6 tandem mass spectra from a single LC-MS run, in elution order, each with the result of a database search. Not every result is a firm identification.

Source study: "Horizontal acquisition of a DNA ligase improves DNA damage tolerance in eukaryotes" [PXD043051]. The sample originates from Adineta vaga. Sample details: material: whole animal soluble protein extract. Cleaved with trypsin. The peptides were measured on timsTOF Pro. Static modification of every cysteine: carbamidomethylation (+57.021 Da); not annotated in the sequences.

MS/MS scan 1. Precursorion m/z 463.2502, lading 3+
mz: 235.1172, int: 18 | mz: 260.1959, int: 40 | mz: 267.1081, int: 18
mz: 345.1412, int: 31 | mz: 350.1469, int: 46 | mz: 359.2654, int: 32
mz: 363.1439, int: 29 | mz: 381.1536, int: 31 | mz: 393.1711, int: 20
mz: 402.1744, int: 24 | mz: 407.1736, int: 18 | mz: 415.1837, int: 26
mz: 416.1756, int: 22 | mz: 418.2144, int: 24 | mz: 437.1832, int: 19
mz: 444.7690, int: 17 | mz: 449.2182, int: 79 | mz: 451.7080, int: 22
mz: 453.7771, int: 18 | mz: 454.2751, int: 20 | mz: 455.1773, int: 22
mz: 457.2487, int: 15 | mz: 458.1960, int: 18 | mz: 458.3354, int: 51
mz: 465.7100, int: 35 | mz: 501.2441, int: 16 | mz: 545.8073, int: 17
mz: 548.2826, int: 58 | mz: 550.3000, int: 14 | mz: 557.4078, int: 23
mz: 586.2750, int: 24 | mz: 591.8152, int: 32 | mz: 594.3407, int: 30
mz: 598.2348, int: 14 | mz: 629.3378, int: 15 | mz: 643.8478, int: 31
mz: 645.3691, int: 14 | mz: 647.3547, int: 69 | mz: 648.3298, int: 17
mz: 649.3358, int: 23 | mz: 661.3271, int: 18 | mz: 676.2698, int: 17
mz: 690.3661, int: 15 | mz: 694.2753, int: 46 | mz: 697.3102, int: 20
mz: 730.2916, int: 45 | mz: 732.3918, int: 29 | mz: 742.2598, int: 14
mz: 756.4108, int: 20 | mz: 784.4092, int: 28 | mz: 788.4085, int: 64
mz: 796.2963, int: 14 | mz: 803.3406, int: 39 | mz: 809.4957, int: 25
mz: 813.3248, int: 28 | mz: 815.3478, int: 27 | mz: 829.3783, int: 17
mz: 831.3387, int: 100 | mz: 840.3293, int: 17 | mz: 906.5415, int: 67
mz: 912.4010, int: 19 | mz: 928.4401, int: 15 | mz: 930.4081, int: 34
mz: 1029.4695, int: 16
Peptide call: TNEHPDHVVVIK, high
Explained peaks: b7 at 831.3387, int. PDHV at 449.2182, int. PDHVVV at 647.3547, y8 at 906.5415, int. PDHVV at 548.2826, y4 at 458.3354, b6 at 694.2753, int. HPD at 350.1469, y2 at 260.1959, a7 at 803.3406, b8++ at 465.7100, b8 at 930.4081, y3 at 359.2654, int. NEH at 381.1536, b3 at 345.1412, y11++ at 643.8478, int. NEH-H2O at 363.1439, b7-H2O at 813.3248, y7 at 809.4957, y5 at 557.4078, b7++ at 416.1756, y8++ M+1 at 454.2751, b8-H2O at 912.4010, y8++ at 453.7771, b7-H2O++ at 407.1736, y8-H2O++ at 444.7690, b6-H2O at 676.2698, b9 at 1029.4695, parent-H2O+++ at 457.2487

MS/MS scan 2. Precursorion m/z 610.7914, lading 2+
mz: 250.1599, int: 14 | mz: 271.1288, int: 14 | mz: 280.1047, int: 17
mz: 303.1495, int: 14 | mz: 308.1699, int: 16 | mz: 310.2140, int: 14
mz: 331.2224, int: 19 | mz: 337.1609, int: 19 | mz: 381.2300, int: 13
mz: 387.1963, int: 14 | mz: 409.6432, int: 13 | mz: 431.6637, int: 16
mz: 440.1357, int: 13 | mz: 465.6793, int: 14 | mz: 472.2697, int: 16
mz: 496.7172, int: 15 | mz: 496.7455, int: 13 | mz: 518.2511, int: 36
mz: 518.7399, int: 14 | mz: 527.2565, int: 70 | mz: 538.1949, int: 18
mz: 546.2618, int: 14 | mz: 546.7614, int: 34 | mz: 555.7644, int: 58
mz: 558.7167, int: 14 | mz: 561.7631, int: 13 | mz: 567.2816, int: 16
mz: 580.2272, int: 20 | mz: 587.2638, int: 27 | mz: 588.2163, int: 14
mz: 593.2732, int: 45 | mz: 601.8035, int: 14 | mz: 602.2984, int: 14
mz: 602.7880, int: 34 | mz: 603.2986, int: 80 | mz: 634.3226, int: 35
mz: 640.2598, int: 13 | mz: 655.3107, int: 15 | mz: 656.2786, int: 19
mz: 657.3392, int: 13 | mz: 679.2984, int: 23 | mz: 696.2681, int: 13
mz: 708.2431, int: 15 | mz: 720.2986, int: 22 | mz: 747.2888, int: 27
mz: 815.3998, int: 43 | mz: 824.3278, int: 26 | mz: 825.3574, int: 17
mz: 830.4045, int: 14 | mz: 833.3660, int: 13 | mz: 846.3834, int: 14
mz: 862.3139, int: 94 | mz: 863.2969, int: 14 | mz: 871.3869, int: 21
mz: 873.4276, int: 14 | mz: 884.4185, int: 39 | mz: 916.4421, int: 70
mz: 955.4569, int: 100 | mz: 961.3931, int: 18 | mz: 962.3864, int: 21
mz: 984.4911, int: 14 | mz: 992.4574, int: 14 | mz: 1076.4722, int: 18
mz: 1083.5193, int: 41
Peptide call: HQASYCDVIK, high
Explained peaks: y8 at 955.4569, b7 at 862.3139, y9 at 1083.5193, y7 at 884.4185, y5 at 634.3226, b5 at 587.2638, b6 at 747.2888, b3 at 337.1609, int. YCDV at 538.1949, b8 at 961.3931, b7++ at 431.6637

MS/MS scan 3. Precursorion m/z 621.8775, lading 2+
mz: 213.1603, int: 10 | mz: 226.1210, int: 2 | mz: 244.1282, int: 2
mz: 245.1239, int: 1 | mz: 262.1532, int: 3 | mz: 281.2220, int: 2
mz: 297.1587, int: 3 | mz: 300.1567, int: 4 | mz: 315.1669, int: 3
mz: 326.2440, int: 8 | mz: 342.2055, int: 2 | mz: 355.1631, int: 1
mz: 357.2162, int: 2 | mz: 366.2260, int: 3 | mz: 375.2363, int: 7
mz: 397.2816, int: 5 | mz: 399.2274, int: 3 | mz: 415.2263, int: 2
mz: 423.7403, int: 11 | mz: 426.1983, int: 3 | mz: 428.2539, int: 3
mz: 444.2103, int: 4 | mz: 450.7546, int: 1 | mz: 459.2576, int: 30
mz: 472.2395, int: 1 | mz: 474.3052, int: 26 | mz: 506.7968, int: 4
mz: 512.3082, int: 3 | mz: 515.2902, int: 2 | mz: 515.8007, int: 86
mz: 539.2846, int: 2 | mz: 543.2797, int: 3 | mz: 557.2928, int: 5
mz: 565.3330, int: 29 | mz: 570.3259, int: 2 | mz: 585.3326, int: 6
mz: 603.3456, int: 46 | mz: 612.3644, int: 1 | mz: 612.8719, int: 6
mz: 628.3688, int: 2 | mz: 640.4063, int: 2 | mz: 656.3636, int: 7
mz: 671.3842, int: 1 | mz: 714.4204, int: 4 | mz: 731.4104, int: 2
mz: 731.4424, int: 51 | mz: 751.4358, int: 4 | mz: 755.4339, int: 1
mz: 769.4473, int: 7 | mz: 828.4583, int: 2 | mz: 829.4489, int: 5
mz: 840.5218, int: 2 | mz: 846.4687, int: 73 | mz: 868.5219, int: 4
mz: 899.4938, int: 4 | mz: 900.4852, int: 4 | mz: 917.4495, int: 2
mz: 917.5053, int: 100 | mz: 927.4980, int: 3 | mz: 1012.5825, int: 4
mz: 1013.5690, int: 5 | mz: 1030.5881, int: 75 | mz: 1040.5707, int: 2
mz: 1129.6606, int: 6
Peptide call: LVIADKEVISR, high
Explained peaks: y8 at 917.5053, y9++ at 515.8007, y9 at 1030.5881, y7 at 846.4687, y6 at 731.4424, y5 at 603.3456, y8++ at 459.2576, y10++ at 565.3330, y4 at 474.3052, y7++ at 423.7403, b2 at 213.1603, b3 at 326.2440, y3 at 375.2363, b7 at 769.4473, y10 at 1129.6606, y5-H2O at 585.3326, parent-H2O++ at 612.8719, y7-NH3 at 829.4489, y9-NH3 at 1013.5690, b4 at 397.2816, y9-H2O++ at 506.7968, int. ADKE at 444.2103, y8-NH3 at 900.4852, y8-H2O at 899.4938, int. IAD at 300.1567, y6-NH3 at 714.4204, y9-H2O at 1012.5825, b7-H2O at 751.4358, b8 at 868.5219, b5 at 512.3082, y2 at 262.1532, int. VIAD at 399.2274, y6++ at 366.2260, int. ADK at 315.1669, int. IADK at 428.2539, y7-H2O at 828.4583, int. DK at 244.1282, b6 at 640.4063, a8 at 840.5218, int. EVI at 342.2055, y7-NH3++ at 415.2263, y6-H2O++ at 357.2162, y2-NH3 at 245.1239, int. DKEV at 472.2395

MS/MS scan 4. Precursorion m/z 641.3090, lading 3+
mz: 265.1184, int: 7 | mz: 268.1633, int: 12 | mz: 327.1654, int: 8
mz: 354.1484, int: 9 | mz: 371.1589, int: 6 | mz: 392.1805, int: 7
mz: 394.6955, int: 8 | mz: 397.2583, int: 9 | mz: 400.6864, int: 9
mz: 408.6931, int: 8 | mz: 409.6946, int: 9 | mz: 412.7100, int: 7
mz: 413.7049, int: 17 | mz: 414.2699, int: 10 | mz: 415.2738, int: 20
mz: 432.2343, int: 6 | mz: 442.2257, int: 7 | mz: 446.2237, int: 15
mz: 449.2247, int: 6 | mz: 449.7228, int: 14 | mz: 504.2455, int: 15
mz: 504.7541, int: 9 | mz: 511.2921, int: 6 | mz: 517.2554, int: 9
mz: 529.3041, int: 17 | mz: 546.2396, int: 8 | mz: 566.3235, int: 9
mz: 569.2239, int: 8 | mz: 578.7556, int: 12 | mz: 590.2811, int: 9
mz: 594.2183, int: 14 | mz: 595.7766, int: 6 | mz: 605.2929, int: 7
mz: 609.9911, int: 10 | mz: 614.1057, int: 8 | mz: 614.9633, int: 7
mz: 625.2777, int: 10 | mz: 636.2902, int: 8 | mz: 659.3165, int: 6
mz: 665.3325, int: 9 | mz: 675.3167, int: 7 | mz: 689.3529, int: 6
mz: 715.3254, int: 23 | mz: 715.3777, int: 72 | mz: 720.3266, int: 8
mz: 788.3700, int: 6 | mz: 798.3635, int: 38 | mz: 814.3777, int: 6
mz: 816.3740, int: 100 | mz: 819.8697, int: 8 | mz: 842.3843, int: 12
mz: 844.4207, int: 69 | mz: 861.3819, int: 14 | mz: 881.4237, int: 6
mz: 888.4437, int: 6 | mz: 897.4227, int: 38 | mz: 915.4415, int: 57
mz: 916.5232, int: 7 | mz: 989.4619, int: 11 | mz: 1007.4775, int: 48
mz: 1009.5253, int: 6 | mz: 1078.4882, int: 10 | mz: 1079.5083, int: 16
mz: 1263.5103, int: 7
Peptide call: TKTDPDGTVYEWDPAVK, high
Explained peaks: b8 at 816.3740, y6 at 715.3777, y7 at 844.4207, b9 at 915.4415, y8 at 1007.4775, b9-H2O at 897.4227, b8-H2O at 798.3635, b7 at 715.3254, y7-H2O++ at 413.7049, y8++ at 504.2455, b4 at 446.2237, int. YEWD at 594.2183, int. PAV at 268.1633, y4 at 414.2699, b8++ at 408.6931, int. VYE at 392.1805, y5-H2O at 511.2921, int. PDGT at 371.1589

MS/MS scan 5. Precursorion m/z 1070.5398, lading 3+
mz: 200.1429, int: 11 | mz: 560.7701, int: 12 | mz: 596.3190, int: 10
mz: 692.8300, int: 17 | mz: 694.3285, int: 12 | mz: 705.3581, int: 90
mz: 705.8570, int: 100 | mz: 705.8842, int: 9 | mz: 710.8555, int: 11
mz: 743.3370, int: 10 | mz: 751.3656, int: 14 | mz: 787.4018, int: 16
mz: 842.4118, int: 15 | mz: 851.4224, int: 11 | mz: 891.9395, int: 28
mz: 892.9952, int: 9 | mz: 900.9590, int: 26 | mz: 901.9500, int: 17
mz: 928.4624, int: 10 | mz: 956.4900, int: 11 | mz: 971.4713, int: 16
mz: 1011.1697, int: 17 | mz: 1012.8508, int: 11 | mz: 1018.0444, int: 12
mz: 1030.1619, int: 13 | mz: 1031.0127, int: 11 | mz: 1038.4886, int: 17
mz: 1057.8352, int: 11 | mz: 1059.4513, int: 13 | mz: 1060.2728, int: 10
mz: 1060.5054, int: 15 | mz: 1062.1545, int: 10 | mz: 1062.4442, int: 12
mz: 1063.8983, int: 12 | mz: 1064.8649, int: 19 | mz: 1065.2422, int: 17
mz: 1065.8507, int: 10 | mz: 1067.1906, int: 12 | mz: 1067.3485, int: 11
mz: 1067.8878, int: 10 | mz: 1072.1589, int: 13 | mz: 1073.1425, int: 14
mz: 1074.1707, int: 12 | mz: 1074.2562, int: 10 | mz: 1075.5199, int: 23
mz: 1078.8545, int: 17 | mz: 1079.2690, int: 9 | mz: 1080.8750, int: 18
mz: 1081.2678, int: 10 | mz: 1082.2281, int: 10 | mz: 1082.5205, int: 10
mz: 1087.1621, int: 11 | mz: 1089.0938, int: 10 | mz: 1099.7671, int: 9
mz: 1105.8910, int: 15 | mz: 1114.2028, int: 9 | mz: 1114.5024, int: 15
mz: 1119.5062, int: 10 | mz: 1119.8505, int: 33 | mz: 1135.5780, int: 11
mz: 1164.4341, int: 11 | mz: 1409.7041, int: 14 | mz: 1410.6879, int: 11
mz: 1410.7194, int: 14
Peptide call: WIPVNREPASGTEYTVPGLVDGKEYEFR, low
Explained peaks: y12++ M+1 at 705.8570, y12++ at 705.3581, b16-H2O++ at 891.9395, b16++ at 900.9590, parent-NH3+++ at 1064.8649, b15-H2O++ at 842.4118, y12 M+1 at 1410.7194, y12 at 1409.7041, b13-NH3++ at 710.8555, b15++ at 851.4224, y5 at 743.3370, int. PVNRE at 596.3190, y7 at 928.4624

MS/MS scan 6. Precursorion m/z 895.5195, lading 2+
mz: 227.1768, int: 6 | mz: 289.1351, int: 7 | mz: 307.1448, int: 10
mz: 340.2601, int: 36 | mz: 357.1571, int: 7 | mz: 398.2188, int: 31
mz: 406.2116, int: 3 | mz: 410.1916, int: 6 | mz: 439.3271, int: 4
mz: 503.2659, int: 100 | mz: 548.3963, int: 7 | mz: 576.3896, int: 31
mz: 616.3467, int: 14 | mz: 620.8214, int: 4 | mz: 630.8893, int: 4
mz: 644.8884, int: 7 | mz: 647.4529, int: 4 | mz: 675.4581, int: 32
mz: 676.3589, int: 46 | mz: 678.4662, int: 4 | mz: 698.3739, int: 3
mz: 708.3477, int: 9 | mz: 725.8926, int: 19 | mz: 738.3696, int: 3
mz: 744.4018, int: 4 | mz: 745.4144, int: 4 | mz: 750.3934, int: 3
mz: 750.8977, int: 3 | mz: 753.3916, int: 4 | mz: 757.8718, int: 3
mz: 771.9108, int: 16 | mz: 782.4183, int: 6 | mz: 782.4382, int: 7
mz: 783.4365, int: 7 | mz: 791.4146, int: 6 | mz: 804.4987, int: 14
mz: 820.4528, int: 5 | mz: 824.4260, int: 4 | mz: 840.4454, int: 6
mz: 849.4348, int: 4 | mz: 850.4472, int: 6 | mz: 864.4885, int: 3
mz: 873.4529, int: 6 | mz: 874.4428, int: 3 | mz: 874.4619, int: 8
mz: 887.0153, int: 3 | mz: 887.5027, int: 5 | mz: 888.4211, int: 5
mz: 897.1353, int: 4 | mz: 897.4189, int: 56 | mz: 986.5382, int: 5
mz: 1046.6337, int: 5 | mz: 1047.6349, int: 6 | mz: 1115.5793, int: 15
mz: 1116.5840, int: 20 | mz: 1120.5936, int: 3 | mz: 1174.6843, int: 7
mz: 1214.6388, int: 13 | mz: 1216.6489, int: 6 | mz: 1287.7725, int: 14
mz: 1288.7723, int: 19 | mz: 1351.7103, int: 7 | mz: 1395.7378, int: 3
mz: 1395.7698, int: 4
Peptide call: LLLVHVELEQIPVCK, high
Explained peaks: y4 at 503.2659, y11++ at 676.3589, b3 at 340.2601, b6 at 675.4581, b5 at 576.3896, y9 M+1 at 1116.5840, b11 M+1 at 1288.7723, y12++ at 725.8926, y9 at 1115.5793, b7 at 804.4987, b11 at 1287.7725, y5 at 616.3467, y10 at 1214.6388, y2 at 307.1448, y13++ at 782.4382, a5 at 548.3963, y11 at 1351.7103, y2-H2O at 289.1351, b10 at 1174.6843, b2 at 227.1768, y7 at 873.4529, b9 at 1046.6337, y8 at 986.5382, b4 at 439.3271, y6 at 744.4018, parent-NH3++ at 887.0153, y3 at 406.2116